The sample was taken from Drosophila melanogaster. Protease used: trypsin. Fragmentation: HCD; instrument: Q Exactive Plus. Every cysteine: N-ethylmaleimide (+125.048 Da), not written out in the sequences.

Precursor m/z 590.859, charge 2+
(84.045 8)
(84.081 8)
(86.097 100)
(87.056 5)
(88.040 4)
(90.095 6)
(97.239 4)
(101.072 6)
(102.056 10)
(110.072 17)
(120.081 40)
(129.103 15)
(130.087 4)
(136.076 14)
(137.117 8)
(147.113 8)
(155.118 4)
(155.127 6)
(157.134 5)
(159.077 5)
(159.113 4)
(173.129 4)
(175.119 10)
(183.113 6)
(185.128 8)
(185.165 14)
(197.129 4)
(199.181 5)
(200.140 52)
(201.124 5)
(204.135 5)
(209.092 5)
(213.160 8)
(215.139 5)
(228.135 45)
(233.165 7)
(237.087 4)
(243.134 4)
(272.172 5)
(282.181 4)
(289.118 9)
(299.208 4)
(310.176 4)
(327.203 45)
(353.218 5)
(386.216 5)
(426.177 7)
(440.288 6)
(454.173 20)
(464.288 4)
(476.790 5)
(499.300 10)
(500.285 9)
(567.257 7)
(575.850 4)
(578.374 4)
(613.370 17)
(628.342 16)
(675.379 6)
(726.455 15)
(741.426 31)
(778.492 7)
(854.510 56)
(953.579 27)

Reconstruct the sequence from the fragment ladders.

The precursor at m/z 590.859, charge 2+, has a neutral mass of 1179.703 Da.

y series (read from the C-terminus; start 19.018, water plus a proton):
y1 175.119: +156.101 = R
y2 272.172: +97.053 = P
y3 386.216: +114.044 = N
y4 499.300: +113.084 = L/I
y5 628.342: +129.042 = E
y6 741.426: +113.084 = L/I
y7 854.510: +113.084 = L/I
y8 953.579: +99.069 = V
The last y ion falls 227.13 short of MH+, which corresponds to possibly A + R, or L/I + N, or Q + V

b series, N-terminal residue first, counted from a proton (1.007):
b2 228.135: +227.128 = possibly A + R, or L/I + N, or Q + V
b3 327.203: +99.068 = V
b4 440.288: +113.085 = L/I

From these steps alone: <227.128>VLLELNPR. L is written for L/I.

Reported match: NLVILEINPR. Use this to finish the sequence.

Gap 227.128 -> NL (227.127)
The whole peptide comes to 1179.698 Da, against 1179.703 measured.

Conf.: secure, 99%
Matched peaks:
84.045: Imm-E-H2O
86.097: Imm-L/I
87.056: a1+
102.056: Imm-E
175.119: y1+
185.165: internal LV-CO
200.140: a2+
213.160: internal LV
215.139: internal LE-CO
228.135: b2+
243.134: internal LE
272.172: y2+
299.208: a3+
310.176: b3-NH3+
327.203: b3+
386.216: y3+
440.288: b4+
499.300: y4+
628.342: y5+
741.426: y6+
854.510: y7+
953.579: y8+